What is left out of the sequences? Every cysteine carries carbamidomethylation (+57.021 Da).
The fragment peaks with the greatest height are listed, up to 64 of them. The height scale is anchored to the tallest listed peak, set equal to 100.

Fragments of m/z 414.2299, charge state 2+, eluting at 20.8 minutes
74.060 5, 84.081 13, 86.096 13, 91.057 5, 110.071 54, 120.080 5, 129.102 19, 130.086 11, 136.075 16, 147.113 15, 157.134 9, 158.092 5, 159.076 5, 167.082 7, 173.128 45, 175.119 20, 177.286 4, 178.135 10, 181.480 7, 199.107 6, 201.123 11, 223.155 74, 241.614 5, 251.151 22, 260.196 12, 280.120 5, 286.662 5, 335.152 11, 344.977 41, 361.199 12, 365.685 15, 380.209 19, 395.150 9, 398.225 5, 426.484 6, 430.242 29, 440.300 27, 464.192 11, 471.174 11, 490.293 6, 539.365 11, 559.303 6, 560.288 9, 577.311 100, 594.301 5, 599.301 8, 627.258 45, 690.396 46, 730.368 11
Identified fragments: 175.12 is y1 +R; 430.24 is y4 +PAS; 577.31 is y5 +F; 690.40 is y6 +I; 251.15 is b2 +HI; 158.09 is y1-NH3; 559.30 is y5-H2O; 560.29 is y5-NH3; 380.21 is b3-H2O; 223.16 is a2; 159.08 is int AS; 86.10 is immonium L/I; 110.07 is immonium H; 120.08 is immonium F
First choice: HIFPASR
Estimated probability: 0.98
Modified residues: none
Formula: C38H58N12O9
Theoretical neutral mass: 826.4450 Da
Error: +0.3 ppm
Share of listed intensity explained: 48%
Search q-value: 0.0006
Precursor neutral mass: 826.445 Da
Order not fixed by the main ion series: P4-S6

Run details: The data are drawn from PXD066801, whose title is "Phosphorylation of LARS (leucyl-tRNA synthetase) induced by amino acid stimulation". The origin of the sample is Homo sapiens. Experimental condition: strain: HEK293T; material: cells; genotype: overexpression of FLAG-tagged LARS; extract: anti-FLAG affinity purification, in-gel digest of LARS band. The digest was prepared with trypsin. MS/MS acquired on Orbitrap Eclipse.